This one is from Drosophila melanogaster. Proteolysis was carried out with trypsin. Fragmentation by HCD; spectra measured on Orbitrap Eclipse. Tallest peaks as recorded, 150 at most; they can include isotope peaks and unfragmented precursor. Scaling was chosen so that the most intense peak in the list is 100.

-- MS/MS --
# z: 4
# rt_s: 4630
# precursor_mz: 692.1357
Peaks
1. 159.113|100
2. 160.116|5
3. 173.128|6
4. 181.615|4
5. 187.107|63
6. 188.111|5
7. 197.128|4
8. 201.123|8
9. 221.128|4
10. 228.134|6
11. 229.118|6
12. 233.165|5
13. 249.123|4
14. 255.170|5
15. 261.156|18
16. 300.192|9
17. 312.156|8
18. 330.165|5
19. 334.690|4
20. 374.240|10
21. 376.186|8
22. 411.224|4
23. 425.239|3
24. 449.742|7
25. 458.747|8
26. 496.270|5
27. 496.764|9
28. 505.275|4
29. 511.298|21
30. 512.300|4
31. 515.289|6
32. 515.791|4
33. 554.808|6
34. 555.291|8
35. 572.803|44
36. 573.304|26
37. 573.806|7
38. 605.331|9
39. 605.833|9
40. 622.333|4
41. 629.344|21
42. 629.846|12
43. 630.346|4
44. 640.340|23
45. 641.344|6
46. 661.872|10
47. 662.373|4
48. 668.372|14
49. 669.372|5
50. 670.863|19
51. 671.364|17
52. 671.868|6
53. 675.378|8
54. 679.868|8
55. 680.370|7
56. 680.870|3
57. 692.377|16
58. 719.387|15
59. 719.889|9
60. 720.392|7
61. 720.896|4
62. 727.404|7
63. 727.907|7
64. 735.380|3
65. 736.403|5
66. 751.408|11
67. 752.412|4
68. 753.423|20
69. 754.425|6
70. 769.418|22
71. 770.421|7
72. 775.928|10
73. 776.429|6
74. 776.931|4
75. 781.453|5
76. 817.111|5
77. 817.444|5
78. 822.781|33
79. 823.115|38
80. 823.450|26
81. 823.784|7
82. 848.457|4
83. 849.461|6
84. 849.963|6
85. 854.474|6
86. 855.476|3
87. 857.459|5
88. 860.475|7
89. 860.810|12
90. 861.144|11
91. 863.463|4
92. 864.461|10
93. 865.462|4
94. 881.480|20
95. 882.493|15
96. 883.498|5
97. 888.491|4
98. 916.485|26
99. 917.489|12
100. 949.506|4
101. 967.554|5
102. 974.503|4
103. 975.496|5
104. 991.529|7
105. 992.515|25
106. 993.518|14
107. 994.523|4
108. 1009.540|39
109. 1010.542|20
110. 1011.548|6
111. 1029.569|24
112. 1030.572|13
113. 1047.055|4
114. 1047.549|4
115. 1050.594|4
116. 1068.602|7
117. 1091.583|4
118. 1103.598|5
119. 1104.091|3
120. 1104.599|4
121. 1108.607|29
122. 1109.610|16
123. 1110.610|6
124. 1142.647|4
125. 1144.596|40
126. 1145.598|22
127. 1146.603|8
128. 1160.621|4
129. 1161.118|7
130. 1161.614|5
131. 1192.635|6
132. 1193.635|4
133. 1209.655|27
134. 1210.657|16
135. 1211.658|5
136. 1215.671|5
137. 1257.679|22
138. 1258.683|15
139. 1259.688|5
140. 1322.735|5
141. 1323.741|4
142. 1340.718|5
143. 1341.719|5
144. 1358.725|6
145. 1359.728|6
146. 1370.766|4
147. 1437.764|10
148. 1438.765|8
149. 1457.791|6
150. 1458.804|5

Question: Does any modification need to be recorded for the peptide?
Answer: The answer is no.

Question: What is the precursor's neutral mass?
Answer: That works out to 2764.514 Da: (m/z − 1.00728) × 4.

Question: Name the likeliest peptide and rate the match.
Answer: SVIPVRSDLTFLDLTVQQIEHLNK (confidence 99%)

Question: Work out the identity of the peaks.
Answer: a2 at 159.113; a2 isotope at 160.116; internal-TV-28 at 173.128; b2 at 187.107; b2 isotope at 188.111; internal-PV at 197.128; internal-TV at 201.123; internal-TF-28 at 221.128; internal-VQ at 228.134; internal-DL at 229.118; internal-TF at 249.123; y2 at 261.156; b3 at 300.192; internal-DLT-18 at 312.156; internal-DLT at 330.165; y3 at 374.240; internal-FLD at 376.186; y8-18^2+ at 496.270; y8-17^2+ at 496.764; y8^2+ at 505.275; y4 at 511.298; y4 isotope at 512.300; y9^2+ at 554.808; internal-PVRSD at 555.291; y10^2+ at 605.331; y10^2+ isotope at 605.833; y5-18 at 622.333; y5 at 640.340; y5 isotope at 641.344; y11^2+ at 661.872; y11^2+ isotope at 662.373; internal-PVRSDL at 668.372; internal-PVRSDL isotope at 669.372; y12^2+ at 719.387; y12^2+ isotope at 719.889; y12^2+ 2nd isotope at 720.392; y12^2+ 3rd isotope at 720.896; y6-17 at 736.403; y6 at 753.423; y6 isotope at 754.425; y13^2+ at 775.928; y13^2+ isotope at 776.429; y13^2+ 2nd isotope at 776.931; y21^3+ at 822.781; y21^3+ isotope at 823.115; y21^3+ 2nd isotope at 823.450; y21^3+ 3rd isotope at 823.784; y14^2+ at 849.461; y14^2+ isotope at 849.963; b8 at 854.474; b8 isotope at 855.476; y22^3+ at 860.475; y22^3+ isotope at 860.810; y22^3+ 2nd isotope at 861.144; y7-18 at 863.463; y7-17 at 864.461; y7-17 isotope at 865.462; y7 at 881.480; b9 at 967.554; y8-18 at 991.529; y8-17 at 992.515; y8-17 isotope at 993.518; y8-17 2nd isotope at 994.523; y8 at 1009.540; y8 isotope at 1010.542; y8 2nd isotope at 1011.548; b10-18 at 1050.594; b10 at 1068.602; y9-17 at 1091.583; y9 at 1108.607; y9 isotope at 1109.610; y9 2nd isotope at 1110.610; y10-17 at 1192.635; y10-17 isotope at 1193.635; y10 at 1209.655; y10 isotope at 1210.657; y10 2nd isotope at 1211.658; b11 at 1215.671; y11 at 1322.735; y11 isotope at 1323.741; y12 at 1437.764; y12 isotope at 1438.765

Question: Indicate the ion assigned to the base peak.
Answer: m/z 159.113 is due to a2, that is, the first 2 residues (SV), charge 1+, minus CO.

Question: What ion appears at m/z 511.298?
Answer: The ion observed at m/z 511.298 is y4. It represents the last 4 residues (HLNK), charge 1+.

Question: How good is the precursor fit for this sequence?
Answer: The theoretical m/z is 692.1354, which gives an error of +0.5 ppm.

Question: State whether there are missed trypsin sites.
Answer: 1 skipped, after R6.